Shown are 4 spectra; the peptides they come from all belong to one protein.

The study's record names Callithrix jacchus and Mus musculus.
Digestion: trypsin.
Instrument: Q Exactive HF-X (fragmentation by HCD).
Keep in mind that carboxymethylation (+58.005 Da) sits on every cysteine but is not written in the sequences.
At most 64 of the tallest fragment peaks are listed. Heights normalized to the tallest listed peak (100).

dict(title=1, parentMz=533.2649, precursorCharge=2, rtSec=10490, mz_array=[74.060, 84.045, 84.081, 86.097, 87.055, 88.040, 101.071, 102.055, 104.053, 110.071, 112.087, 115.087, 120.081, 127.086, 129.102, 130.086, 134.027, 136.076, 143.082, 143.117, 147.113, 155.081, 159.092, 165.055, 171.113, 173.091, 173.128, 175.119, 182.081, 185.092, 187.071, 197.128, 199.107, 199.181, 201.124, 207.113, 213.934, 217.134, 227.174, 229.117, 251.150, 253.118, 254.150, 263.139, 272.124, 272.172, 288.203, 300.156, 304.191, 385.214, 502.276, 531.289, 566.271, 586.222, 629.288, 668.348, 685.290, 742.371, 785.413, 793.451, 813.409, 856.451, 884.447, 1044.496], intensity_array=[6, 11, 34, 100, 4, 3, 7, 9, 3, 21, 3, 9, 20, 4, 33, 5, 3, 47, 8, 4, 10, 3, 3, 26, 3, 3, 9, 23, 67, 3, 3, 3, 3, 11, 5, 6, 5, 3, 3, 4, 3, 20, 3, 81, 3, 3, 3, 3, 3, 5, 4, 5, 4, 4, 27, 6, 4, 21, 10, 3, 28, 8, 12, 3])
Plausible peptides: {"RLDEDLAAY": 0.99}
Assignments:
y1 182.08
y2 253.12
b5 629.29
b6 742.37
b7 813.41
b8 884.45
a7 785.41
a8 856.45
int(AA-CO) 115.09
int(AA) 143.08
int(LD-CO) 201.12
int(LD) 229.12
int(DLA) 300.16
imm(E-H2O) 84.05
imm(L/I) 86.10
imm(D) 88.04
imm(E) 102.06
imm(R-NH3) 112.09
imm(Y) 136.08

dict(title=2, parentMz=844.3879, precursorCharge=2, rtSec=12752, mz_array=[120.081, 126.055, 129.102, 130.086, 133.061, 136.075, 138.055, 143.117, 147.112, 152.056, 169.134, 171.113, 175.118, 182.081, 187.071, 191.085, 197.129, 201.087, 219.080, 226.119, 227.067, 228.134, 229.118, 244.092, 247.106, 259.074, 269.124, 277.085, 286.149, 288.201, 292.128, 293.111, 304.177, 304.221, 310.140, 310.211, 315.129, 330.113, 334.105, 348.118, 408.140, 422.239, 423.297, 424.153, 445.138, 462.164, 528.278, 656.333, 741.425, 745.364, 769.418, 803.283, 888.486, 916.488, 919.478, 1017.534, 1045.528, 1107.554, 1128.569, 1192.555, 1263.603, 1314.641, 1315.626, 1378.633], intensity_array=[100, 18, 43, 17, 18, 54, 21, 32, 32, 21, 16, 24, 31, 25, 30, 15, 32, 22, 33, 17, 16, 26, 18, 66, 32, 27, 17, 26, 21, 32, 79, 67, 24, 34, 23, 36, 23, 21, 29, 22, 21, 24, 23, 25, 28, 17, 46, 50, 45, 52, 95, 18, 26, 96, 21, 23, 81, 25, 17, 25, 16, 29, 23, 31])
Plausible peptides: {"ERLEQLFEM[Oxidation]ADQY": 0.99}
Assignments:
y1 182.08
y2 310.14
b2 286.15
b4 528.28
b5 656.33
b6 769.42
b7 916.49
b8 1045.53
b9 1192.56
b10 1263.60
b11 1378.63
y2-H2O 292.13
y2-NH3 293.11
y3-NH3 408.14
b2-NH3 269.12
b9-CH4SO 1128.57
a6 741.43
a8 1017.53
int(ADQ) 315.13
int(M[Oxidation]AD) 334.11
int(FEM[Oxidation]) 424.15
int(M[Oxidation]ADQ) 462.16
imm(F) 120.08
imm(Y) 136.08

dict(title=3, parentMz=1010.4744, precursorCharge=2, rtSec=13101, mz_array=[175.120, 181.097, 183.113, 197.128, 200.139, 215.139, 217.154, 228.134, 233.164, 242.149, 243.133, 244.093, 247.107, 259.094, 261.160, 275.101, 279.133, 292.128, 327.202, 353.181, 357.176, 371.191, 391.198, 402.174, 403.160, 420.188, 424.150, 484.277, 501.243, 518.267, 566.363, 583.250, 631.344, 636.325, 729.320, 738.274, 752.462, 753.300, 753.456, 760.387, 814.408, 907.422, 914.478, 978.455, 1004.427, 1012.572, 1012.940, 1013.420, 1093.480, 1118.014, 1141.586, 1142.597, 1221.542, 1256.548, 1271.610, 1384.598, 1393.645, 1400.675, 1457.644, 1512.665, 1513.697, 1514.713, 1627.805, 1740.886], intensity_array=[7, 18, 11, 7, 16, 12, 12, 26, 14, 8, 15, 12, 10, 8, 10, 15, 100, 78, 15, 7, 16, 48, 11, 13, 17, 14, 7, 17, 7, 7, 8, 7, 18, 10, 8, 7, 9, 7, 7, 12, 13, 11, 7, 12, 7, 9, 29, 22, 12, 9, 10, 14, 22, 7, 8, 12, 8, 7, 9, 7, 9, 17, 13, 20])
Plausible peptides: {"LEQLFEM[Oxidation]ADQYQYQVV": 0.99}
Assignments:
y2 217.15
y5 636.33
b2 243.13
b3 371.19
b4 484.28
b5 631.34
b6 760.39
b7 907.42
b8 978.46
b9 1093.48
b10 1221.54
b11 1384.60
b12 1512.67
y3-H2O 327.20
b3-H2O 353.18
a2 215.14
int(YQV) 391.20
int(QYQ) 420.19
int(FEM[Oxidation]) 424.15
int(QYQY) 583.25

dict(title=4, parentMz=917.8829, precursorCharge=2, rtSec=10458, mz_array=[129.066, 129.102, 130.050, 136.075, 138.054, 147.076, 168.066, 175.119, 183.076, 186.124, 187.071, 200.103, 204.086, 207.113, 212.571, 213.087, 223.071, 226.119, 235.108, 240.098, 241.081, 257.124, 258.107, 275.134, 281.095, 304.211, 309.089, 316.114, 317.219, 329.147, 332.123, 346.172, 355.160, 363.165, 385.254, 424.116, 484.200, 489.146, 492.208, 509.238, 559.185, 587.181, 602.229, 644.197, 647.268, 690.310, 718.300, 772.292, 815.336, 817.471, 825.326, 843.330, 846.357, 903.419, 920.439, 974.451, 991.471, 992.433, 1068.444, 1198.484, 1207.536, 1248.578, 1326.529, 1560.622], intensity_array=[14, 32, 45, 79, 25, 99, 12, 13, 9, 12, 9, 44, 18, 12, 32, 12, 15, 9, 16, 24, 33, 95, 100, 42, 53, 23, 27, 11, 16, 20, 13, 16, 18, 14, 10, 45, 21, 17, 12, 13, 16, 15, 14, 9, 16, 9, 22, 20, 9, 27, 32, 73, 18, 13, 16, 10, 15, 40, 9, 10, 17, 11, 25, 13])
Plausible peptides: {"FCDYGKAPGAEEYAQQ": 0.99}
Assignments:
y1 147.08
y2 275.13
y3 346.17
y4 509.24
y9 992.43
y12 1248.58
b2 309.09
b3 424.12
b4 587.18
b5 644.20
b6 772.29
b7 843.33
b10 1068.44
b12 1326.53
b14 1560.62
y1-H2O 129.07
y1-NH3 130.05
y2-H2O 257.12
y2-NH3 258.11
y3-NH3 329.15
y4-NH3 492.21
b7-H2O 825.33
a2 281.10
a4 559.19
a7 815.34
int(GK) 186.12
int(AQ) 200.10
int(YA-CO) 207.11
int(APG) 226.12
int(YA) 235.11
int(PGAE) 355.16
int(YAQ) 363.17
int(PGAEE) 484.20
int(PGAEEY) 647.27
imm(Y) 136.08

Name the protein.
2',3'-cyclic-nucleotide 3'-phosphodiesterase (CNP, A0A8I3X301, Callithrix jacchus).

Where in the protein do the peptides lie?
RLDEDLAAY (184-192), ERLEQLFEMADQY (211-223), LEQLFEMADQYQYQVV (213-228), FCDYGKAPGAEEYAQQ (338-353).

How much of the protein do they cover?
43 of 503 amino acid residues (9%).